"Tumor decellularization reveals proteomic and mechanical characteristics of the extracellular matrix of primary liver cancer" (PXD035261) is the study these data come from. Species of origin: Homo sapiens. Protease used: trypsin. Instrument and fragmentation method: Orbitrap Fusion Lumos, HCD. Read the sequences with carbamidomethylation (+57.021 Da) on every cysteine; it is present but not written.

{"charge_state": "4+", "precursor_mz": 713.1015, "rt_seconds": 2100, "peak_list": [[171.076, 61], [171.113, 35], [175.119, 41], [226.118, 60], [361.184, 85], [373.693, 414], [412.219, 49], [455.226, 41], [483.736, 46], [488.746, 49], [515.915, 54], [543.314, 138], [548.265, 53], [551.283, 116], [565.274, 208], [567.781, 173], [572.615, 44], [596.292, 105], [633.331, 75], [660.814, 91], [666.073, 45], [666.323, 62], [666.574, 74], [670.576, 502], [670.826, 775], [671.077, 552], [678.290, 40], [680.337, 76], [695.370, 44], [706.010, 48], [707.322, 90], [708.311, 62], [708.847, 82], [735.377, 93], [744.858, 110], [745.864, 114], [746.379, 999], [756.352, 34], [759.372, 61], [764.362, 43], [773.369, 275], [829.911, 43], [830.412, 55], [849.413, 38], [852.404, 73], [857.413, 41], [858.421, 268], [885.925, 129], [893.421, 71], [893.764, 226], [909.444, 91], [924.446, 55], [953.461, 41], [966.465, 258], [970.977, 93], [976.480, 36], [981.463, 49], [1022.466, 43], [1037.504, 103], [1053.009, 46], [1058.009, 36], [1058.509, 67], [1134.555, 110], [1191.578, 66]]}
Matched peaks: 175.119 [y1 +R]; 361.184 [y3 +GE]; 1134.555 [y11]; 567.781 [y11^2]; 1191.578 [y12 +G]; 596.292 [y12^2]; 680.337 [y14^2 +PA]; 708.847 [y15^2 +G]; 759.372 [y16^2 +T]; 852.404 [y18^2 +GE]; 1058.009 [y22^2]; 893.764 [y28^3]; 670.576 [y28^4]; 171.113 [b2 +GI]; 565.274 [b6]; 735.377 [b8 +GL]; 745.864 [b16^2]; 829.911 [b18^2 +PA]; 858.421 [b19^2 +G]; 572.615 [b19^3]; 830.412 [b27^3]; 849.413 [b28^3 +G]; 226.118 [internal GPA]; 412.219 [internal P(ox)GP(ox)K]; 670.826 [y28^4+i]; 671.077 [y28^4+2i]; 1058.509 [y22^2+i]
Candidates:
  GIP(ox)GSHGLP(ox)GP(ox)KGETGPAGP(ox)AGYP(ox)GAKGER, 35%
Precursor neutral mass: 2848.377 Da